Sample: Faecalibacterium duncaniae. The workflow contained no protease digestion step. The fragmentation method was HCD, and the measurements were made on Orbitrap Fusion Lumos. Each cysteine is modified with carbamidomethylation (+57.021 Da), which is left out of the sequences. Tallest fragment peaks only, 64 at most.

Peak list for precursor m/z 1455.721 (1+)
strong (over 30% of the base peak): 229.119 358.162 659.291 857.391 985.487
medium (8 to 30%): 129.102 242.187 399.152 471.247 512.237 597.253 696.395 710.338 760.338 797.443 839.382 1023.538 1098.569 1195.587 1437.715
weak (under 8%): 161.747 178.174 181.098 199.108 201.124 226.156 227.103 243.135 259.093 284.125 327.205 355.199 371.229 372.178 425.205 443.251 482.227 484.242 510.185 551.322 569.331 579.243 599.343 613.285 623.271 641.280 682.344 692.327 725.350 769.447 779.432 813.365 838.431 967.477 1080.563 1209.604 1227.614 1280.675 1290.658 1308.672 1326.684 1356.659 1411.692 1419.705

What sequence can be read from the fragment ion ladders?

The precursor, m/z 1455.721 with charge state 1+, has neutral mass 1454.714 Da.

From the C-terminus, the y series, with water plus one proton (19.018) as its origin:
y(n) 659.291: +640.273 = an unread stretch
y(n) 760.338: +101.047 = T
y(n) 857.391: +97.053 = P
y(n) 985.487: +128.096 = K
y(n) 1098.569: +113.082 = L/I
y(n) 1227.614: +129.045 = E
y(n) 1356.659: +129.045 = E
From the last y ion to the whole peptide (MH+): 99.06 = V

Here is the b series, read from the N-terminus and starting from a proton (1.007):
b2 229.119: +228.112 = a gap consistent with D + L/I, or E + V, or M + P
b3 358.162: +129.043 = E
b4 471.247: +113.085 = L/I
b5 599.343: +128.096 = K
b6 696.395: +97.052 = P
b7 797.443: +101.048 = T
b9 1023.538: +226.095 = a gap consistent with E + P
b10 1080.563: +57.025 = G
b11 1195.587: +115.024 = D
b12 1308.672: +113.085 = L/I
Delta mass, final b ion to full peptide (MH+ minus water): 129.04 = E

Together the steps give VEELKPT[226.095 Da]GDLE, with each open stretch written as its mass. Read L as L or I.

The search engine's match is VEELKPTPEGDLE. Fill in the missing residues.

PE accounts for the 226.095 gap (calc. 226.095).
The whole peptide comes to 1454.714 Da, against 1454.714 measured.

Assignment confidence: high, 99%
Fragment matches: 181.098: PT-H2O internal, 199.108: PT internal, 201.124: a2, 226.156: KP internal, 227.103: PE internal, 229.119: b2, 242.187: LK internal, 243.135: y2-H2O, 259.093: EE internal, 284.125: PEG internal, 327.205: KPT internal, 358.162: b3, 371.229: ELK internal, 372.178: EEL internal, 399.152: PEGD internal, 425.205: PTPE internal, 443.251: a4, 471.247: b4, 482.227: PTPEG internal, 512.237: PEGDL internal, 597.253: PTPEGD internal, 599.343: b5, 641.280: y6-H2O, 659.291: y6, 696.395: b6, 760.338: y7, 769.447: a7, 779.432: b7-H2O, 797.443: b7, 839.382: y8-H2O, 857.391: y8, 967.477: y9-H2O, 985.487: y9, 1023.538: b9, 1080.563: b10, 1098.569: y10, 1195.587: b11, 1209.604: y11-H2O, 1227.614: y11, 1280.675: a12, 1290.658: b12-H2O, 1308.672: b12, 1356.659: y12, 1437.715: p-H2O